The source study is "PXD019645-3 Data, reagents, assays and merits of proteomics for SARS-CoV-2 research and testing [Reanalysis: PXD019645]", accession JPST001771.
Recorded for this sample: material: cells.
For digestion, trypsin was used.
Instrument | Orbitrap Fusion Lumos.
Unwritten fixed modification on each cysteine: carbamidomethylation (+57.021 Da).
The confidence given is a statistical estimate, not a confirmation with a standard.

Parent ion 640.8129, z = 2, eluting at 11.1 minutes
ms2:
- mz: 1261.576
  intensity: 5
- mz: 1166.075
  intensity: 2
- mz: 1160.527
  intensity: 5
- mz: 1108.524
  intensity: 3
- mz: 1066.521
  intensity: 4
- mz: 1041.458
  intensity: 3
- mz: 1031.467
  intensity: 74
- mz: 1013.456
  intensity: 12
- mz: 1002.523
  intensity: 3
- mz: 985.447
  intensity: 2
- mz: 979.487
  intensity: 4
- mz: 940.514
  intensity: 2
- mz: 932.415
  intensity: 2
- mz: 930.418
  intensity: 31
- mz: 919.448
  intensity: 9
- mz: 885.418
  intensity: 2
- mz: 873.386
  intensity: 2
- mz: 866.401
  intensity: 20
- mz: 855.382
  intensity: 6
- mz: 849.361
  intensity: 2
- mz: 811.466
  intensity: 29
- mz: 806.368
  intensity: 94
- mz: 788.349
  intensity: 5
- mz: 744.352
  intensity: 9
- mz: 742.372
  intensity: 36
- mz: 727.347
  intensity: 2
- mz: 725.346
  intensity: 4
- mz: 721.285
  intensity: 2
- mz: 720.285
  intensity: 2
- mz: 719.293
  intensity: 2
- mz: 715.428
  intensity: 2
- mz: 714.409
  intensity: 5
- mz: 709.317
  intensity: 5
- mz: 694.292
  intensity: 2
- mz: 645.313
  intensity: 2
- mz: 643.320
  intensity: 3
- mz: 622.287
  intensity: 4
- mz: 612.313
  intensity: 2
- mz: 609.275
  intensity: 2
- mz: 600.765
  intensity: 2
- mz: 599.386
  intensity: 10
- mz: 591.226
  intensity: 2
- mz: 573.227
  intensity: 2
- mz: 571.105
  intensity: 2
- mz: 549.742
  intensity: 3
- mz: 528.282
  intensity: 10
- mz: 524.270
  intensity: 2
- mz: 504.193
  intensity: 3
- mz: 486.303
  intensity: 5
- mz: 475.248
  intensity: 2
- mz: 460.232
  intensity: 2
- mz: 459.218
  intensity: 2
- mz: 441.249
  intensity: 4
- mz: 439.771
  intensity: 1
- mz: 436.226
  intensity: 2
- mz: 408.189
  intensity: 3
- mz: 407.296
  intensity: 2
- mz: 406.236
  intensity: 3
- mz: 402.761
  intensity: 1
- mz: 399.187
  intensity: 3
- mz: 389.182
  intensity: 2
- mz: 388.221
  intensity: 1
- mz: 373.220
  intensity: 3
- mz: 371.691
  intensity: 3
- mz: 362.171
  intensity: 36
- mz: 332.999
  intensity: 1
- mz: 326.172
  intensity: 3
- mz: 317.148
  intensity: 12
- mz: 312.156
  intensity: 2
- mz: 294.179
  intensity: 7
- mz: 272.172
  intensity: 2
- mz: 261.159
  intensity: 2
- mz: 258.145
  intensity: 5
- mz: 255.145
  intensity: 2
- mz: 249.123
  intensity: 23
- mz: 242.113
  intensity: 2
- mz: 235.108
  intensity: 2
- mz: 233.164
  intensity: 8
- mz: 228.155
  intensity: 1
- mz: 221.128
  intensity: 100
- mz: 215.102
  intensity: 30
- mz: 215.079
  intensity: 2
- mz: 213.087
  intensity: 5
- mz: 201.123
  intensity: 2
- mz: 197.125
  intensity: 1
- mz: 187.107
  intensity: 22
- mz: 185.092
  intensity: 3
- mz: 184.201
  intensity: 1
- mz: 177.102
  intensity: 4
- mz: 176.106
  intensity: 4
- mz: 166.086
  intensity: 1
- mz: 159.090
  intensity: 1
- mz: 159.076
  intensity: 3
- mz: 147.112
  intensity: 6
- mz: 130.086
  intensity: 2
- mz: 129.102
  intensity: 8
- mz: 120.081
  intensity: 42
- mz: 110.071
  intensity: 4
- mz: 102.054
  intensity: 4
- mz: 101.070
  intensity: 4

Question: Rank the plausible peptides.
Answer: DVFLPSVDNM(ox)K, probability 99%

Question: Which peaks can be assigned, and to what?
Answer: y1+ = 147.11; y3+ = 408.19; y5+ = 622.29; y6+ = 709.32; y7+ = 806.37; y8+ = 919.45; y8++ = 460.23; y9+ = 1066.52; b2+ = 215.10; b3+ = 362.17; b4+ = 475.25; y1-H2O+ = 129.10; y1-NH3+ = 130.09; y4-CH4SO+ = 459.22; y7-CH4SO+ = 742.37; y7-H2O+ = 788.35; y9-CH4SO+ = 1002.52; a2+ = 187.11; int(PSVD) = 399.19; immonium F = 120.08